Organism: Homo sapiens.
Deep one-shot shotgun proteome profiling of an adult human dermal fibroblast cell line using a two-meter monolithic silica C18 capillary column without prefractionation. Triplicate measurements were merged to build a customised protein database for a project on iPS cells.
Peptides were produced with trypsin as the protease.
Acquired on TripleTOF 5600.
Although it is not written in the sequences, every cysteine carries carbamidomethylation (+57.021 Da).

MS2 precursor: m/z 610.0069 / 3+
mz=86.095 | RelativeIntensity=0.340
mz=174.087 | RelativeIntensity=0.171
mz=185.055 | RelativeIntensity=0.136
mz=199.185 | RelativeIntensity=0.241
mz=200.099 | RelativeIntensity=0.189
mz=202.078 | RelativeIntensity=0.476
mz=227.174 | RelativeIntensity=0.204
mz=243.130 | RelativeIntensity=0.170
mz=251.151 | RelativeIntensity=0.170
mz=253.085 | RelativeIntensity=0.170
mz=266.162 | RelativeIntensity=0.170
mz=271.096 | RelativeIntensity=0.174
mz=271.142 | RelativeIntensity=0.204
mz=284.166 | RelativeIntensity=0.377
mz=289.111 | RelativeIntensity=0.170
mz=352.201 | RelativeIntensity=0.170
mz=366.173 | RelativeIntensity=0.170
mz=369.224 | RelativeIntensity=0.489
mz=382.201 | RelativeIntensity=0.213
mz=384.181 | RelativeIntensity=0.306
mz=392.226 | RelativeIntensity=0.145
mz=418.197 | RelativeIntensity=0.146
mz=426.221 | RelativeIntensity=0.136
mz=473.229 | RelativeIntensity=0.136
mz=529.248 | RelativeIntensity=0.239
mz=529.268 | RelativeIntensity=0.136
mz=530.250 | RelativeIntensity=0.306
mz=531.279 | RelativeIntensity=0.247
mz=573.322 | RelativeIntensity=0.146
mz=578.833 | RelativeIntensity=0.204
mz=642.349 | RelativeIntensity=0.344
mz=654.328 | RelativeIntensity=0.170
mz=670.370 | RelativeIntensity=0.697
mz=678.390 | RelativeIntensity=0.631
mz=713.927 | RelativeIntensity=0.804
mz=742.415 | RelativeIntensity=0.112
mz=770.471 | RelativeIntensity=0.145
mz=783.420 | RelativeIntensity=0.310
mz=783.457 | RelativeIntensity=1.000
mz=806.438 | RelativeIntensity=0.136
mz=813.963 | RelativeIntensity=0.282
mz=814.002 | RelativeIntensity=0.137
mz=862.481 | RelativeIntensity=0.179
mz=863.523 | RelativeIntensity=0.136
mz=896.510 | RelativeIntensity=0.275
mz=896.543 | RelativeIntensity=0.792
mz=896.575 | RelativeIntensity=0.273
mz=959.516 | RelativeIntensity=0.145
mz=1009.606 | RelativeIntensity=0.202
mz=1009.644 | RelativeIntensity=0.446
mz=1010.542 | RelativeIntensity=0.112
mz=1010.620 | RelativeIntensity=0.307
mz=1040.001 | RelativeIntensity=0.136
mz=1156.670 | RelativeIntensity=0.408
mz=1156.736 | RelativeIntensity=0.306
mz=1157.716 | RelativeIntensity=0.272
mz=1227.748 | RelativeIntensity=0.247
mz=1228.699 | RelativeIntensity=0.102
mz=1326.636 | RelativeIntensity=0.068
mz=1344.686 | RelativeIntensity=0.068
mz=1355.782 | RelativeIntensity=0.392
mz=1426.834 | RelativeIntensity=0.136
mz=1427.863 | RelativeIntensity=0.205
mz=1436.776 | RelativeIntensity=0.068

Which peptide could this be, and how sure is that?
NSSLAGAAFLLLCLLHK [confident]

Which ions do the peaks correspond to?
immonium L/I 86.095, a2 174.087, b2-NH3 185.055, internal-AGA 200.099, b2 202.078, internal-LL 227.174, b3-H2O 271.096, y2 284.166, b3 289.111, b4-H2O 384.181, y6++ 392.226, b5 473.229, b6 530.250, y9++ 578.833, b8-H2O 654.328, y5 670.370, y12++ 678.390, y13++ 713.927, y14++ 770.471, y6 783.457, y15++ 813.963, y7 896.543, y8 1009.606, y9 1156.670, y10 1227.748, y12 1355.782, y13 1426.834

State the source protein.
ATP-binding cassette sub-family D member 3 (ABCD3, P28288), residues 12 to 28.

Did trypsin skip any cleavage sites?
None.

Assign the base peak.
m/z 783.457 is y6: the last 6 residues (LCLLHK), charge 1+.